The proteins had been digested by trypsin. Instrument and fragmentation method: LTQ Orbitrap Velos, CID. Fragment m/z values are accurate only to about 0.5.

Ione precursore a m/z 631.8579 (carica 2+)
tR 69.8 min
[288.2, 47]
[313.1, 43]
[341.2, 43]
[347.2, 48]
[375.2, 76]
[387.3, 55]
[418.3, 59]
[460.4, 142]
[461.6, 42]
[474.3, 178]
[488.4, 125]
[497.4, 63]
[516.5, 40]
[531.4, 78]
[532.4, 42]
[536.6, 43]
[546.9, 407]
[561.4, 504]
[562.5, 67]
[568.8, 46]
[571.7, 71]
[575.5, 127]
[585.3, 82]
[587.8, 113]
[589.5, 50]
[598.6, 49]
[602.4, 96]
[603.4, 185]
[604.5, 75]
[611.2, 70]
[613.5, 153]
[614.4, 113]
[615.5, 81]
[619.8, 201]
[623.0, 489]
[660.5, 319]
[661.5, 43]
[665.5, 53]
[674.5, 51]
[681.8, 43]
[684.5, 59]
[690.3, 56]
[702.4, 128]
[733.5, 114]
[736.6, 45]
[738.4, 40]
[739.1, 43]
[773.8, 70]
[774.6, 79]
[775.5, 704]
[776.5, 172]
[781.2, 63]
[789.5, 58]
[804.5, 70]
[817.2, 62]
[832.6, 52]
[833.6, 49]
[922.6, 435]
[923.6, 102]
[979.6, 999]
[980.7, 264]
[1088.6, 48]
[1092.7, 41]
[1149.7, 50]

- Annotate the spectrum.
  288.2 y2 +LR | 387.3 y3 +V | 474.3 y4 +S | 561.4 y5 +S | 660.5 y6 +V | 775.5 y7 +D | 922.6 y8 +F | 979.6 y9 +G | 1092.7 y10 +I | 546.9 y10^2 | 1149.7 y11 +G | 341.2 b4 | 488.4 b5 +F | 603.4 b6 +D | 702.4 b7 +V | 789.5 b8 +S | 1088.6 b11 +SVL | 684.5 b7-H2O | 460.4 a5 | 674.5 a7 | 575.5 y11^2 or a6 | 623.0 p-H2O^2 | 562.5 y5 M+1 | 604.5 b6 M+1 | 661.5 y6 M+1 | 776.5 y7 M+1 | 923.6 y8 M+1 | 980.7 y9 M+1

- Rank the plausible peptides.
  LGIGFDVSSVLR
Certainty: 99%
Not ruled out: none

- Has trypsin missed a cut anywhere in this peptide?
  No.

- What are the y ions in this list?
  y2, y3, y4, y5, y6, y7, y8, y9, y10 and y11.